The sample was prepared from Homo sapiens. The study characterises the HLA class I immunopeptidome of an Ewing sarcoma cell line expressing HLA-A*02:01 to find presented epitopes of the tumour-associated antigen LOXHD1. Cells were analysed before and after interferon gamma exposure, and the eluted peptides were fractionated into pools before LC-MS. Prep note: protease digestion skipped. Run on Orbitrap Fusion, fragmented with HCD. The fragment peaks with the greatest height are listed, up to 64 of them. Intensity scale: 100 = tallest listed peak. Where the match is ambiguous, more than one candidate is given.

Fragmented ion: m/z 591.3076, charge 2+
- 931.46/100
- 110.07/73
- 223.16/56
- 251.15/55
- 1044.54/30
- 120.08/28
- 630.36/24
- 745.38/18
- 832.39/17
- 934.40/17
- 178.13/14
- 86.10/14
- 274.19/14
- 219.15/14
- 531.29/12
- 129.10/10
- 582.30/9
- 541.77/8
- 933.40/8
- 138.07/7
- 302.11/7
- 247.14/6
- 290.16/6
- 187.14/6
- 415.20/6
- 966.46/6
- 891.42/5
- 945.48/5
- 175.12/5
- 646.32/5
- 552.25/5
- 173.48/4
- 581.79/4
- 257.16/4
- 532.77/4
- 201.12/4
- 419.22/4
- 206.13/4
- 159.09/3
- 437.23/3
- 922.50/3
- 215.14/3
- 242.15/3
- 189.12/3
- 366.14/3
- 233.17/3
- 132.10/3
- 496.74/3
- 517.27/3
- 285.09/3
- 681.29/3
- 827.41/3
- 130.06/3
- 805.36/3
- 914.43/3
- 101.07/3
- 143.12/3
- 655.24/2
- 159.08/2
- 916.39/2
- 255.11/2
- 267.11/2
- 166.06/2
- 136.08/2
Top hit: HLWDLQDRV (99%)
Chemical formula: C53H80N16O15; Monoisotopic mass: 1180.5989 Da; Precursor mass error: +1.5 ppm; Intensity explained: 64%; Bond coverage: 7 of 8; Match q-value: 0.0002
Annotated peaks: 86.10 [imm L/I] | 101.07 [imm Q] | 110.07 [imm H] | 159.09 [imm W] | 223.16 [a2+] | 242.15 [int LQ] | 251.15 [b2+] | 257.16 [y2-NH3+] | 274.19 [y2+] | 302.11 [int WD] | 415.20 [int LWD] | 419.22 [b3-H2O+] | 437.23 [b3+] | 517.27 [y4+] | 532.77 [b8++] | 552.25 [b4+] | 582.30 [precursor-H2O++] | 630.36 [y5+] | 745.38 [y6+] | 914.43 [y7-NH3+] | 931.46 [y7+] | 1044.54 [y8+]